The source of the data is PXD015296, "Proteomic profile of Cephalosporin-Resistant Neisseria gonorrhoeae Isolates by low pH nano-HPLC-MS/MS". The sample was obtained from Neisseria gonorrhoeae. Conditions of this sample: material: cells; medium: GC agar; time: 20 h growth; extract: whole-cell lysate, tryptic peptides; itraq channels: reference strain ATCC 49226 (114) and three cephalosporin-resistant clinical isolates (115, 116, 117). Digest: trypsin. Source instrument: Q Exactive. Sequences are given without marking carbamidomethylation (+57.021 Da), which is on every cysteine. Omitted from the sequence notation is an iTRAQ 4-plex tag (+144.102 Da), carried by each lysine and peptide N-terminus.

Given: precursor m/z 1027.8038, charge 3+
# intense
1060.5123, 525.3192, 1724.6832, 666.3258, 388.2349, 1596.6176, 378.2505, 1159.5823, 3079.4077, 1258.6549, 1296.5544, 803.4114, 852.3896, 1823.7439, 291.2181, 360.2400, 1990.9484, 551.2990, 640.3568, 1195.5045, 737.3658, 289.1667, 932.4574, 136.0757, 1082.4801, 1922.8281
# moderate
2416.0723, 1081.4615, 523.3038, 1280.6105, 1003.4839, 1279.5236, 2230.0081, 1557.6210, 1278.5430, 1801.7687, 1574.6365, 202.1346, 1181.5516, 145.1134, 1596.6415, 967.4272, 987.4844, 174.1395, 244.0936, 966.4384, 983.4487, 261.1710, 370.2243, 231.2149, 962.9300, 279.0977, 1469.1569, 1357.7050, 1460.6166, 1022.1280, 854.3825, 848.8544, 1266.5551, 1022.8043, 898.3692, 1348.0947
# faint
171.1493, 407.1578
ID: GSVYDADNDNTYDQVVVGAEYDFSK, carrying a sodium ion in place of a proton (+21.982 Da) at an undetermined site [90%]
What each peak is: 291.2181 -> y1, 378.2505 -> y2, 525.3192 -> y3, 640.3568 -> y4, 803.4114 -> y5, 932.4574 -> y6, 1003.4839 -> y7, 1060.5123 -> y8, 1159.5823 -> y9, 1258.6549 -> y10, 1357.7050 -> y11, 2230.0081 -> y18, 2416.0723 -> y20, 202.1346 -> b1, 289.1667 -> b2, 388.2349 -> b3, 551.2990 -> b4, 666.3258 -> b5, 737.3658 -> b6, 852.3896 -> b7, 966.4384 -> b8, 1081.4615 -> b9, 1195.5045 -> b10, 1296.5544 -> b11, 1596.6176 -> b13, 1724.6832 -> b14, 1823.7439 -> b15, 1922.8281 -> b16, 370.2243 -> b3-H2O, 1278.5430 -> b11-H2O, 1279.5236 -> b11-NH3, 174.1395 -> a1, 261.1710 -> a2, 360.2400 -> a3, 523.3038 -> a4, 1022.1280 -> precursor-NH3+++, 279.0977 -> int YD, 136.0757 -> Y immonium